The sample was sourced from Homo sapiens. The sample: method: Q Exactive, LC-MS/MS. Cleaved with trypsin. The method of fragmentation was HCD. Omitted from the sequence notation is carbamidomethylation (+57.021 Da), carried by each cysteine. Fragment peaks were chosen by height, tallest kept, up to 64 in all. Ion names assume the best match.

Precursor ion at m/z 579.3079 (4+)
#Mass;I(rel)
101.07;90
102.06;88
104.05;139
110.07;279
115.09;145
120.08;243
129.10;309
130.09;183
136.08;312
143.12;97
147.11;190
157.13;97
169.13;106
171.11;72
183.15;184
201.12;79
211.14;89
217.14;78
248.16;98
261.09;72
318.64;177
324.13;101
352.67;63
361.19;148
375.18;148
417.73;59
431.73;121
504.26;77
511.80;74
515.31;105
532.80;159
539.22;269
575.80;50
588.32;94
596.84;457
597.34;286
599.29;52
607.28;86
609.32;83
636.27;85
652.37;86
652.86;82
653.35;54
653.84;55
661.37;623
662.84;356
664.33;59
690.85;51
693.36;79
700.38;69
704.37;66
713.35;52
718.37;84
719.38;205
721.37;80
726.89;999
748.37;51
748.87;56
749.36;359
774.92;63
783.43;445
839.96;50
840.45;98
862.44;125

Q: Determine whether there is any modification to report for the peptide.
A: None.

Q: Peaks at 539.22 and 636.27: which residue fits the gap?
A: They sit 97.05 apart, and that matches proline (P) (residue mass 97.05).

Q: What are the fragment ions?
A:
mz,ion
147.11,y1+
515.31,y8++
596.84,y9++
661.37,y10++
726.89,y11++
783.43,y12++
700.38,y17+++
539.22,b5+
636.27,b6+
318.64,b6++
749.36,b7+
375.18,b7++
862.44,b8+
431.73,b8++
129.10,y1-H2O+
130.09,y1-NH3+
718.37,y11-NH3++
774.92,y12-NH3++
183.15,PL-CO internal
211.14,PL internal
261.09,ME internal
324.13,HGE internal
101.07,immonium Q
102.06,immonium E
104.05,immonium M
110.07,immonium H
136.08,immonium Y

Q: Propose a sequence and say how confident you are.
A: SQHGEPLLMEYSRQELLRK (confidence 99%)

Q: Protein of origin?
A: Galactose-1-phosphate uridylyltransferase (GALT, P07902), residues 211 to 229.

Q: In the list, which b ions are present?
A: b5, b6, b7 and b8.

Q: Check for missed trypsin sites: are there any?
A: The chain stayed uncut after R13 and R18, which makes 2.

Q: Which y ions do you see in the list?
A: y1, y8, y9, y10, y11, y12 and y17.